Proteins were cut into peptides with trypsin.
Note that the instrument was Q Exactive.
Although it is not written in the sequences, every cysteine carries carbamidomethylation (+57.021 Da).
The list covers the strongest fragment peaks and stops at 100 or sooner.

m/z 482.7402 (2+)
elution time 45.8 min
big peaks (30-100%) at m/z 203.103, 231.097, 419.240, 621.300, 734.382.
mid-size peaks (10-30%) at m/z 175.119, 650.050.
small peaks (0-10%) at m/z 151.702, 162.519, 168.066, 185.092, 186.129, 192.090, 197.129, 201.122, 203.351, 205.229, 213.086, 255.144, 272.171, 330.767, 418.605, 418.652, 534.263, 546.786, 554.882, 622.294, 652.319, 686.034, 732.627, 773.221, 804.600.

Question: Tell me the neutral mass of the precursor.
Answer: 963.466 Da, i.e. (m/z − 1.00728) × 2.

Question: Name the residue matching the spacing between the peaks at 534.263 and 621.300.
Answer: Gap: 87.037 | Match: serine (S) | Residue mass: 87.032

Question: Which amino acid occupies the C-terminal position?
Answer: Arginine (R)

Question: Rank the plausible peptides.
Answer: TEISDFPR
How sure: 99%
Lower-ranked matches: nothing close

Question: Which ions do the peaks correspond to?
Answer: 175.119 = y_1; 201.122 = internal IS; 203.103 = a_2; 213.086 = b_2-H2O; 231.097 = b_2; 255.144 = y_2-NH3; 272.171 = y_2; 419.240 = y_3; 534.263 = y_4; 621.300 = y_5; 734.382 = y_6

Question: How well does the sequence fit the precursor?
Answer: The theoretical m/z is 482.7404, which gives an error of -0.3 ppm.

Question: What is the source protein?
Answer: Beta-hexosaminidase (LOC113049526, A0A6P6K7A0, Carassius auratus), residues 195 to 202 (other genes whose proteins hold it: 2).